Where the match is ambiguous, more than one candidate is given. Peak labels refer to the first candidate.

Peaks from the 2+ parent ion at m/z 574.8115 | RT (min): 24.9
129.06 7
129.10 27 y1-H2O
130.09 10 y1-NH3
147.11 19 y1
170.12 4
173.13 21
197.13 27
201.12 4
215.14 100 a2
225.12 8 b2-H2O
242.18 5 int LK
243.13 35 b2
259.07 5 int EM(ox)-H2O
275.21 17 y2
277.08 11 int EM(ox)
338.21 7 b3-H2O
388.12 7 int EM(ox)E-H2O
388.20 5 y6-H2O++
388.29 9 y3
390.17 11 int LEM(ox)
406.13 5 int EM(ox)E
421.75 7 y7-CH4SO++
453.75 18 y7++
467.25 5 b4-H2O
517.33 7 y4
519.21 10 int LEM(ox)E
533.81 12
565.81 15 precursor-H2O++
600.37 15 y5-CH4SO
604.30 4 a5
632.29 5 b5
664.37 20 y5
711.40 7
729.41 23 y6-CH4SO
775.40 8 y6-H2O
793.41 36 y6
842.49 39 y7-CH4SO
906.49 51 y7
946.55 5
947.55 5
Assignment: EILEM(ox)ELKK (99%)
Modifications: oxidation on M5
Bond coverage: 7 of 8
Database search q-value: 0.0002
From protein: Response regulator receiver protein (Fjoh_3526, A5FE22)
Measured neutral mass: 1147.608 Da

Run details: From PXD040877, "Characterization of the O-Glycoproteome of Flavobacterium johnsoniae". Source organism: Flavobacterium johnsoniae UW101. Conditions of this sample: strain: UW101; material: soluble fraction; extract: SDS-PAGE gel bands, trypsin digest. Digestion was done with trypsin. Note that the instrument was Orbitrap Fusion Lumos.